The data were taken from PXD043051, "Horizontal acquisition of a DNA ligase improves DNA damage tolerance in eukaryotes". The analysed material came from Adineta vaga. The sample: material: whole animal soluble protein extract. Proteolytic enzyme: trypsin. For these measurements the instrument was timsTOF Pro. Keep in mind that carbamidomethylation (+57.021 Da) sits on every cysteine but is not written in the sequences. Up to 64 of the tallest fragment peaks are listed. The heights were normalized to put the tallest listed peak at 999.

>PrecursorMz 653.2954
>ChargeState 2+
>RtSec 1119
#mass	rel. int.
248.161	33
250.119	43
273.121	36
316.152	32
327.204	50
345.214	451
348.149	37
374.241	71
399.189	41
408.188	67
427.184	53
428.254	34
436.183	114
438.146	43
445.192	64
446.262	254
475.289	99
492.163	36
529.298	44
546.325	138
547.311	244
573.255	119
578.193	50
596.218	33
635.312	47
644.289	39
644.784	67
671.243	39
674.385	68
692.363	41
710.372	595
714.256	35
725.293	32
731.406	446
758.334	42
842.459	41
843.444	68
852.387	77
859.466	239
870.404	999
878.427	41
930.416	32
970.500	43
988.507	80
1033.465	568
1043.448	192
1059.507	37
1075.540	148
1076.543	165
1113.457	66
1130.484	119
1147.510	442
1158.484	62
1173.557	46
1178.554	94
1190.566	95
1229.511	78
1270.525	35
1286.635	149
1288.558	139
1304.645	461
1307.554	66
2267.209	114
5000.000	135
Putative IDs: {"SANYCYTTPTK": "confident, 99%"}
Molecular formula: C56H84N14O20S
Theoretical neutral mass: 1304.5707 Da
Explained intensity: 51%
Bonds covered: 8 of 10
Peak assignments: {"248.161": "y2", "345.214": "y3", "446.262": "y4", "547.311": "y5", "710.372": "y6", "870.404": "y7", "1033.465": "y8", "1147.510": "y9", "273.121": "b3", "436.183": "b4", "596.218": "b5", "327.204": "y3-H2O", "428.254": "y4-H2O", "529.298": "y5-H2O", "692.363": "y6-H2O", "852.387": "y7-H2O", "1130.484": "y9-NH3", "408.188": "a4", "644.289": "p-H2O++", "644.784": "p-NH3++", "438.146": "internal-NYC"}